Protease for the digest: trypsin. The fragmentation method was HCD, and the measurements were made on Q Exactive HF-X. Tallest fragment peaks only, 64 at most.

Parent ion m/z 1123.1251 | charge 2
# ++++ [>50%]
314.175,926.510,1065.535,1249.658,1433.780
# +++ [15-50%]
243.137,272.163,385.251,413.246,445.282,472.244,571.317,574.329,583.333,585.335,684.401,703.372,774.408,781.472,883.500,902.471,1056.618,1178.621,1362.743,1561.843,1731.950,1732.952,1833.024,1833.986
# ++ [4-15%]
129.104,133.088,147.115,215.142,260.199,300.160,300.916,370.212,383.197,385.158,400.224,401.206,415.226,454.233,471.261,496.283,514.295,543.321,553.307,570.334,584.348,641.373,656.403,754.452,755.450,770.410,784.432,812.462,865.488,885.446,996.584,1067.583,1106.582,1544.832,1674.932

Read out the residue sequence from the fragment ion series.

The precursor sits at m/z 1123.1251 with charge 2+, so the neutral mass is 2244.236 Da.

y ions, from the C-terminus, starting at water plus a proton (19.018):
y1 147.115: +128.097 = K
y2 260.199: +113.084 = L/I
y4 445.282: +185.083 = a gap that fits A + N, or G + Q (order open)
y5 574.329: +129.047 = E
y6 703.372: +129.043 = E
y7 774.408: +71.036 = A
y8 902.471: +128.063 = Q
y9 1065.535: +163.064 = Y
y10 1178.621: +113.086 = L/I
y11 1249.658: +71.037 = A
y12 1362.743: +113.085 = L/I
y13 1433.780: +71.037 = A
y14 1561.843: +128.063 = Q
y15 1674.932: +113.089 = L/I
y16 1731.950: +57.018 = G
The gap from the last y ion to the whole peptide (MH+) is 513.29, which corresponds to a gap (residues unknown)

b ladder, read from the N-terminal end, beginning with a proton (1.007):
b2 243.137: +242.130 = a gap that fits E + L/I, or K + N (order open)
b3 314.175: +71.038 = A
b4 413.246: +99.071 = V
b5 514.295: +101.049 = T
b6 571.317: +57.022 = G
b7 684.401: +113.084 = L/I
b8 812.462: +128.061 = Q
b9 883.500: +71.038 = A
b10 996.584: +113.084 = L/I

Combined: [242.130 Da]AVTGLQALALYQAEE[185.083 Da]LK. These steps give only the mass of each gap. I and L are not distinguished.

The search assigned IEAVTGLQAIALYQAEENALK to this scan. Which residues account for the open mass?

242.130 = IE (calculated 242.127)
185.083 = NA (calculated 185.080)
Calculated mass 2244.200 Da; observed 2244.236 Da.

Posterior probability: 0.99
Peak assignments: y11 = 1249.66, b3 = 314.18, y9 = 1065.54, y13 = 1433.78, y10 = 1178.62, b2 = 243.14, y12 = 1362.74, y14 = 1561.84, b9 = 883.50, y7 = 774.41, y8 = 902.47, b6 = 571.32, a4 = 385.25, y16 M+1 = 1732.95, b7 = 684.40, y4 = 445.28, y5 = 574.33, y16 = 1731.95, y6 = 703.37, b4 = 413.25, AVT internal = 272.16, a2 = 215.14, b5-H2O = 496.28, b8 = 812.46, b6-H2O = 553.31, a7 = 656.40, b5 = 514.30, TGLQ internal = 400.22, y8-NH3 = 885.45, EAVT internal = 401.21, a6 = 543.32, y1 = 147.12, b10 = 996.58, y2 = 260.20, y1-H2O = 129.10, b9-H2O = 865.49, y15 = 1674.93, EAV internal = 300.16, GLQA internal = 370.21